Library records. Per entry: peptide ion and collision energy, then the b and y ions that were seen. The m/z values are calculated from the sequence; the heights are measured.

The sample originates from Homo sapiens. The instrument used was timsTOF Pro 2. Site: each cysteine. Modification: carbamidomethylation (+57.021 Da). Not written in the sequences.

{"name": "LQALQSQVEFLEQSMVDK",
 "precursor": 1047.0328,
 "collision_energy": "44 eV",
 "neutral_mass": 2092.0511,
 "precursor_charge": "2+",
 "mass": [313.187, 361.208, 426.271, 492.249, 554.330, 579.281, 641.362, 707.339, 769.420, 836.382, 868.489, 949.466, 997.531, 1096.534, 1144.600, 1225.577, 1257.684, 1324.645, 1386.726, 1452.704, 1514.785, 1539.736, 1667.795],
 "int": [382, 238, 294, 326, 550, 203, 189, 301, 350, 343, 999, 172, 235, 291, 88, 252, 256, 358, 186, 154, 172, 119, 91],
 "label": ["b3", "y3", "b4", "y4", "b5", "y5", "b6", "y6", "b7", "y7", "b8", "y8", "b9", "y9", "b10", "y10", "b11", "y11", "b12", "y12", "b13", "y13", "y14"]}

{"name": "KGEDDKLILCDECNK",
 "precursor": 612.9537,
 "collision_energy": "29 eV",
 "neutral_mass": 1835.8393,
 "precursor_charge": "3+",
 "mass": [393.703, 421.186, 430.193, 450.245, 469.689, 506.787, 526.231, 545.220, 550.229, 586.803, 644.316, 646.820, 665.256, 673.315, 704.334, 708.837, 761.847, 786.399, 825.287, 826.369, 845.874, 854.879, 899.483, 938.371, 1051.455, 1164.539],
 "int": [483, 413, 478, 831, 760, 543, 673, 999, 402, 271, 494, 825, 461, 516, 413, 847, 396, 418, 787, 500, 608, 271, 375, 722, 326, 288],
 "label": ["b7 2+", "y3", "b4", "b8 2+", "y7 2+", "b9 2+", "y8 2+", "b5", "y4", "b10 2+", "b11 2+", "y10 2+", "y5", "b6", "y11 2+", "b12 2+", "y12 2+", "b7", "y6", "y13 2+", "b14 2+", "y14 2+", "b8", "y7", "y8", "y9"]}

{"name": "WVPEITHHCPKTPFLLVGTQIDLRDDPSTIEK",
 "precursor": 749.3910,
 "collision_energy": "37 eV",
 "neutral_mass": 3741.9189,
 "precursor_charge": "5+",
 "mass": [276.155, 286.155, 389.239, 490.287, 580.769, 587.309, 674.372, 701.365, 726.382, 765.394, 789.399, 792.393, 844.429, 865.927, 893.963, 950.505, 979.011, 1007.047, 1080.581, 1129.107, 1243.679, 1257.583, 1292.205, 1535.284, 1583.811],
 "int": [898, 520, 748, 293, 54, 574, 568, 520, 909, 999, 251, 646, 694, 287, 634, 718, 754, 353, 658, 652, 347, 132, 951, 114, 191],
 "label": ["y2", "b2", "y3", "y4", "b9 2+", "y10 2+", "y6", "y12 2+", "b6", "y13 2+", "y7", "b13 2+", "y15 2+", "b14 2+", "y16 2+", "y17 2+", "b16 2+", "y18 2+", "y19 2+", "y20 2+", "y22 2+", "b10", "y23 2+", "b26 2+", "b27 2+"]}

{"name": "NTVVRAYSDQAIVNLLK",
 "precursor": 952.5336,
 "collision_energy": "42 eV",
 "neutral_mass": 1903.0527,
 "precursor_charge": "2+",
 "mass": [373.281, 487.324, 570.336, 586.392, 699.476, 804.436, 898.572, 1006.495, 1134.554, 1318.675, 1417.743],
 "int": [763, 999, 952, 584, 434, 330, 358, 754, 773, 698, 763],
 "label": ["y3", "y4", "b5", "y5", "y6", "b7", "y8", "b9", "b10", "b12", "b13"]}

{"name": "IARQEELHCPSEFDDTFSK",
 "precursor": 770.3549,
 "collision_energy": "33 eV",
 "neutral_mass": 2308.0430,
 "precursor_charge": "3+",
 "mass": [489.262, 569.277, 586.759, 666.774, 859.383, 914.402, 964.926, 1075.458, 1172.511],
 "int": [984, 878, 999, 870, 605, 182, 696, 492, 484],
 "label": ["b8 2+", "b9 2+", "y10 2+", "y11 2+", "y7", "b15 2+", "b16 2+", "y9", "y10"]}

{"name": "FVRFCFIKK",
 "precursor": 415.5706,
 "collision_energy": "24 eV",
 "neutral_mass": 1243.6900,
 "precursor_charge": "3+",
 "mass": [275.208, 388.292, 403.245, 499.784, 535.360, 549.318, 550.314, 710.344, 842.459, 857.413, 970.497],
 "int": [502, 635, 266, 612, 370, 999, 427, 872, 329, 335, 318],
 "label": ["y2", "y3", "b3", "y7 2+", "y4", "y8 2+", "b4", "b5", "y6", "b6", "b7"]}

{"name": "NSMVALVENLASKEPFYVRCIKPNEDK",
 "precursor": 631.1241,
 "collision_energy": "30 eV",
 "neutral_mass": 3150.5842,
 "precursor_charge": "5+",
 "mass": [333.123, 432.191, 503.228, 616.312, 711.364, 792.409, 833.424, 897.946, 1005.509, 1071.550, 1097.570],
 "int": [999, 598, 570, 429, 971, 443, 703, 725, 781, 429, 689],
 "label": ["b3", "b4", "b5", "b6", "y11 2+", "b15 2+", "y13 2+", "y14 2+", "y16 2+", "b10", "y18 2+"]}

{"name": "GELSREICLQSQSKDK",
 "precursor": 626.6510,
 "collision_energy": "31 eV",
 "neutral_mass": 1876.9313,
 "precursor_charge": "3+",
 "mass": [473.227, 477.267, 547.269, 593.798, 605.325, 672.331, 692.357, 785.415, 789.899, 820.416, 846.441, 866.420, 933.500, 945.446, 1058.530, 1186.589, 1273.620],
 "int": [424, 380, 396, 332, 368, 276, 999, 599, 288, 471, 388, 471, 324, 336, 232, 100, 140],
 "label": ["b8 2+", "y4", "y9 2+", "b10 2+", "y5", "b6", "y6", "b7", "y13 2+", "y7", "y14 2+", "b15 2+", "y8", "b8", "b9", "b10", "b11"]}

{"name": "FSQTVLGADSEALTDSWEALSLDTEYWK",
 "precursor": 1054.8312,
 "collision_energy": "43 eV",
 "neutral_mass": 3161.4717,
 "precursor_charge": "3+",
 "mass": [563.282, 625.298, 726.346, 733.388, 841.373, 922.423, 954.457, 1041.489, 1225.610, 1354.652],
 "int": [999, 913, 846, 375, 480, 730, 567, 951, 355, 874],
 "label": ["b5", "y4", "y5", "b7", "y6", "y15 2+", "y7", "y8", "y10", "y11"]}

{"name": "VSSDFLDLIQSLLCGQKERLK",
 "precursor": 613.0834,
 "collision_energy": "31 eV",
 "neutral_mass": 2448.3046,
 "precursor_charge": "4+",
 "mass": [509.777, 566.319, 622.861, 666.377, 730.406, 764.346, 786.948, 877.430, 901.004, 1118.573],
 "int": [813, 548, 602, 999, 692, 451, 795, 343, 566, 331],
 "label": ["y8 2+", "y9 2+", "y10 2+", "y11 2+", "y12 2+", "b7", "y13 2+", "b8", "y15 2+", "b10"]}